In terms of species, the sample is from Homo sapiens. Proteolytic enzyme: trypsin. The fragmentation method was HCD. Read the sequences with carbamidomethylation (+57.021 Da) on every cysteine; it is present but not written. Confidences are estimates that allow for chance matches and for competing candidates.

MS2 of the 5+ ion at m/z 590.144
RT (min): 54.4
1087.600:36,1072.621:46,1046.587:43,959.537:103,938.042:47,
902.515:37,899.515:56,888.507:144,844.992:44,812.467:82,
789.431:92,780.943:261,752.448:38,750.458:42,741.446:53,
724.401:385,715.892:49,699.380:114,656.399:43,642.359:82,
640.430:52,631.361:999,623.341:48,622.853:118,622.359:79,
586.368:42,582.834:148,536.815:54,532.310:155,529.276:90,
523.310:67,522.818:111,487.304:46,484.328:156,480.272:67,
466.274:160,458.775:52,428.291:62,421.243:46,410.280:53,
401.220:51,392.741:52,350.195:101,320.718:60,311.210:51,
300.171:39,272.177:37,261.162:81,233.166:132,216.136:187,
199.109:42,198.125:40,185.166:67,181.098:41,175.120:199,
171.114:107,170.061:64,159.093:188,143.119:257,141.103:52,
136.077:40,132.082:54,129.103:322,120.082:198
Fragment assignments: y(10)^2 (631.361), y(11)^2 (724.401), y(12)^2 (780.943), a(2) (143.119), y(1) (175.120), immonium F (120.082), immonium W (159.093), int. SK (216.136), y(4) (484.328), y(8)^2 (532.310), y(9)^2 (582.834), y(14)^2 (888.507), int. LF-CO (233.166), y(10)-NH3^2 (622.853), b(6) (699.380), b(2) (171.114), b(8) (959.537), b(6)^2 (350.195), int. KRED (529.276), b(7) (812.467), int. LF (261.162), y(10)-H2O^2 (622.359), b(8)^2 (480.272), int. IVSK (428.291), y(5)^2 (320.718), y(7)-NH3 (899.515), b(9)^2 (536.815), b(13)-H2O^2 (741.446), y(5) (640.430), b(3)-H2O^2 (141.103), y(7)^2 (458.775), y(11)-NH3^2 (715.892), y(15)^2 (938.042), b(9) (1072.621), y(10)^3 (421.243), y(13)^2 (844.992), y(8)-NH3 (1046.587), int. PT (199.109), b(13)^2 (750.458), int. PT-H2O (181.098), int. SK-H2O (198.125), int. LW (300.171), y(6)-NH3 (752.448), int. LW-CO (272.177)
Ranking:
#1 AVKREDLFIVSKLWPTFFERPLVR, probability 99%
Mods: none | Theoretical neutral mass: 2945.6644 Da | Backbone bonds with an ion: 16 of 23 | Organism: Homo sapiens